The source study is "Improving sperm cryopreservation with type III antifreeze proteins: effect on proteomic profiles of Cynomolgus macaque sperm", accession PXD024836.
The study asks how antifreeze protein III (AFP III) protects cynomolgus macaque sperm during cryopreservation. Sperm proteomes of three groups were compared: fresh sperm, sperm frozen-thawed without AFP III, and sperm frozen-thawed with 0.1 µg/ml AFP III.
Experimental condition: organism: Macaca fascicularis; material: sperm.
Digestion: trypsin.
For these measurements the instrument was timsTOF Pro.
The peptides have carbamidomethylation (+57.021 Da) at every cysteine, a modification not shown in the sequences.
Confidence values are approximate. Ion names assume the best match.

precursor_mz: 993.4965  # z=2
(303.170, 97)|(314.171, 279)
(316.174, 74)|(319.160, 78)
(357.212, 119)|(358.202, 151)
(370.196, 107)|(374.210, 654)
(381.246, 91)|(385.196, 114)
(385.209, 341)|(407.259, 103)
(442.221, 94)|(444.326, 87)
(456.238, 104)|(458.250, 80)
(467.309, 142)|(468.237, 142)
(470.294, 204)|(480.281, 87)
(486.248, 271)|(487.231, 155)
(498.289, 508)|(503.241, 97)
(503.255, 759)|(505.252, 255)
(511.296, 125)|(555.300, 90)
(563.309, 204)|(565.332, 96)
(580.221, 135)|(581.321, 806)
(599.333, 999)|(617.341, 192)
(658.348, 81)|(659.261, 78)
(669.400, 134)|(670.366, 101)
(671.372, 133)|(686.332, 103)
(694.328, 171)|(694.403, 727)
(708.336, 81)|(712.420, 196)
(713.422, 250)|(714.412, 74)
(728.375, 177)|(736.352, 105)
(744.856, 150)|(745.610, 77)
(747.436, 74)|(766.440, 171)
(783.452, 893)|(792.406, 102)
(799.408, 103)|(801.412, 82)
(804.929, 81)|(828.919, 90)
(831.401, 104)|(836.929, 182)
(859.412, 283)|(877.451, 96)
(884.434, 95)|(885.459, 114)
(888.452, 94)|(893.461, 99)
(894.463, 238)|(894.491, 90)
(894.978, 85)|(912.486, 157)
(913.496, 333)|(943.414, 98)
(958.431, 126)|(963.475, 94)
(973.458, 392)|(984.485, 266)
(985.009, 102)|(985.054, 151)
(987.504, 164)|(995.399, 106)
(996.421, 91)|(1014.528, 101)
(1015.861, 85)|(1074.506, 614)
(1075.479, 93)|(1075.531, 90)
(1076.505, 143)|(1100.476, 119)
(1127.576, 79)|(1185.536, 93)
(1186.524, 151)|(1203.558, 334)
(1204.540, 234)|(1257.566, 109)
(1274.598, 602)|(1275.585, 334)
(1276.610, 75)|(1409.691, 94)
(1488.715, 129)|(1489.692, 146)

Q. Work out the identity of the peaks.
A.
303.170	y2 +QR
374.210	y3 +A
503.255	y4 +E
859.412	y7 +NEL
973.458	y8 +N
1074.506	y9 +T
1203.558	y10 +E
1274.598	y11 +A
694.328	y12(2+) +I
1488.715	y13 +T
744.856	y13(2+)
801.412	y14(2+) +L
836.929	y15(2+) +A
893.461	y16(2+) +I
314.171	b3 +EAI
385.209	b4 +A
498.289	b5 +L
599.333	b6 +T
712.420	b7 +I
783.452	b8 +A
912.486	b9 +E
1127.576	b11 +TN
1185.536	y10-18
1186.524	y10-17
1257.566	y11-17
736.352	y13-17(2+)
792.406	y14-18(2+)
480.281	b5-18
581.321	b6-18
694.403	b7-18
894.491	b9-18
357.212	a4
470.294	a5
984.485	precursor-18(2+)
985.009	precursor-17(2+)

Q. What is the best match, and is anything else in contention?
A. EAIALTIAETNNELEAQR
Match confidence: 0.98